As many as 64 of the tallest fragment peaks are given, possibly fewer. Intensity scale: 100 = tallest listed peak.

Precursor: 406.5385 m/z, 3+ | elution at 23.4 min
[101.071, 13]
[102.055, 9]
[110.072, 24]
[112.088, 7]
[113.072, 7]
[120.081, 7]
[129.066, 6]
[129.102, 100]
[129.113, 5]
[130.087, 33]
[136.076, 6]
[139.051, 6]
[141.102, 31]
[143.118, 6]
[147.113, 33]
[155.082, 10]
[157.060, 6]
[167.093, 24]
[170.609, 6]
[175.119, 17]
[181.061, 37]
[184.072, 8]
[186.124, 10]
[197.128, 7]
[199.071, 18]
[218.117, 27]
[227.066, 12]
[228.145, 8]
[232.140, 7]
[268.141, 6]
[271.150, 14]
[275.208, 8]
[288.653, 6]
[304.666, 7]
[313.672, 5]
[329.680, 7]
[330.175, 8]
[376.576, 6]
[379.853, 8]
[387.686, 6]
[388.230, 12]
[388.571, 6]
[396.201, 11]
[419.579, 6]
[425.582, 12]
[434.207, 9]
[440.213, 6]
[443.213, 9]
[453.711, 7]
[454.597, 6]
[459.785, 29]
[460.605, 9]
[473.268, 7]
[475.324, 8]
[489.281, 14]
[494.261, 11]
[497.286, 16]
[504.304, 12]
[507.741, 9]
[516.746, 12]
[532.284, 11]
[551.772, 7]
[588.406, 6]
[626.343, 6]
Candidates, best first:
* (cam)-KFGSDHTGVGR (45%)
* KFGSD(cam)HTGVGR (25%)
* K(cam)FGSDHTGVGR (10%)
* KFGSDH(cam)TGVGR (5%)
From protein: Shiftless antiviral inhibitor of ribosomal frameshifting protein (SHFL, Q9NUL5)
Observed mass: 1216.594 Da
Marked peaks (first sequence): 175.119 y1, 232.140 y2, 388.230 y4, 489.281 y5, 626.343 y6, 313.672 y6^2+, 443.213 y9^2+, 516.746 y10^2+, 186.124 b1, 304.666 y6-H2O^2+, 434.207 y9-H2O^2+, 507.741 y10-H2O^2+, 110.072 H immonium, 112.088 R-NH3 immonium, 120.081 F immonium, 129.113 R immonium

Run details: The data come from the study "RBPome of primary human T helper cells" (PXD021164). The sample was taken from Homo sapiens. Recorded for this sample: material: CD4+ T helper cells (TH0 culture); treatment: UV crosslinking; extract: oligo-dT RNA interactome capture eluate, RNase treated. Enzymatic digestion was performed using trypsin. These are HCD spectra acquired on Q Exactive HF.